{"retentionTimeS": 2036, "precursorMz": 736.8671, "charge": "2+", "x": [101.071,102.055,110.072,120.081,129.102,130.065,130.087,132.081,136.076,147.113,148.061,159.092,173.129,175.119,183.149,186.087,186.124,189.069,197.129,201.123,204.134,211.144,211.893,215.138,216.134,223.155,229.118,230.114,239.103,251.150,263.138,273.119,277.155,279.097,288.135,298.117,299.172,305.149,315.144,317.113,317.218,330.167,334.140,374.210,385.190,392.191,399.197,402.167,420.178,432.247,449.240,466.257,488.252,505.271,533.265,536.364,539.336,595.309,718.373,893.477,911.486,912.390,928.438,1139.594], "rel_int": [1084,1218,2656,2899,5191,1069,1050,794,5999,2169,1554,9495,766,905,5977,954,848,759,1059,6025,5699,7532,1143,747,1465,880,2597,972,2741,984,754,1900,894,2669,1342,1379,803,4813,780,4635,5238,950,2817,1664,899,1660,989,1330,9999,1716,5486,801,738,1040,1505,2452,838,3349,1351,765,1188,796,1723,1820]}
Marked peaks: 148.06: y1 | 334.14: y2 | 928.44: y8 | 229.12: b2 | 330.17: b3 | 911.49: b9 | 1139.59: b11 | 893.48: b9-H2O | 201.12: a2 | 102.06: immonium E | 159.09: immonium W
Peptide call: DITSKPPATVEWE
How sure: 0.80
Neutral mass: 1471.720 Da

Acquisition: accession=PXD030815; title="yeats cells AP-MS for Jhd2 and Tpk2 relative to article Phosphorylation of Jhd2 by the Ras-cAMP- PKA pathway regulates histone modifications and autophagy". Organism(s): Saccharomyces cerevisiae. Sample conditions: material: affinity-purified protein complexes from cell lysate; medium: YPD rich medium; time: grown to OD600 1.0; extract: anti-FLAG or IgG bead affinity purification, on-bead trypsin digest. Proteins were digested with trypsin. Spectra were recorded on Q Exactive HF using HCD fragmentation.